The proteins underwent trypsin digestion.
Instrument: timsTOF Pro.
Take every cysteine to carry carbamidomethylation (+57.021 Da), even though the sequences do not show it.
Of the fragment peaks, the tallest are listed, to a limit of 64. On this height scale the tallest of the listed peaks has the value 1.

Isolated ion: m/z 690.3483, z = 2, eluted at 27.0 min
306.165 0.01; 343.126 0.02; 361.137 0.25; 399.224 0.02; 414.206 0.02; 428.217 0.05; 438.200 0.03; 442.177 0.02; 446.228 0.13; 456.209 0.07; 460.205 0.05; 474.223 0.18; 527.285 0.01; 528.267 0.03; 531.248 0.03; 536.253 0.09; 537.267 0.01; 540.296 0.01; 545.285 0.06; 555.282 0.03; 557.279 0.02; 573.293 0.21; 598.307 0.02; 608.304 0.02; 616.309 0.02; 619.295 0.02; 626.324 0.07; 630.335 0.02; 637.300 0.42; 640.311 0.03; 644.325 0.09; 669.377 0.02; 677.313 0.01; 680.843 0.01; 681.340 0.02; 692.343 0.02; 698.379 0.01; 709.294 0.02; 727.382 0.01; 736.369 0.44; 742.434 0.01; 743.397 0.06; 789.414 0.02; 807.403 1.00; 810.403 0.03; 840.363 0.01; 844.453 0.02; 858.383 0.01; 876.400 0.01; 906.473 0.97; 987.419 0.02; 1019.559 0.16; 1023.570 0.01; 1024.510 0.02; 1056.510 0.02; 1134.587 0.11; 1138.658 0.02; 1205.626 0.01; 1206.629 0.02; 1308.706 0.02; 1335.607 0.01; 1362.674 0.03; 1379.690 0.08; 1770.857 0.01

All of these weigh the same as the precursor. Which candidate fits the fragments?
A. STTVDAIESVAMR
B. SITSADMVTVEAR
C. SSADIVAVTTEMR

The answer is C.

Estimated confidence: 99%
Peaks accounted for: 807.403 (y7), 906.473 (y8), 736.369 (y6), 637.300 (y5), 361.137 (b4), 573.293 (b6), 474.223 (b5), 1019.559 (y9), 446.228 (a5), 1134.587 (y10), 536.253 (y4), 644.325 (b7), 1379.690 (precursor), 626.324 (b7-H2O), 456.209 (b5-H2O), 743.397 (b8), 555.282 (b6-H2O), 844.453 (b9), 343.126 (b4-H2O), 399.224 (ADIV internal), 619.295 (y5-H2O), 1206.629 (y11 isotope), 681.340 (precursor-H2O++), 1205.626 (y11), 306.165 (y2)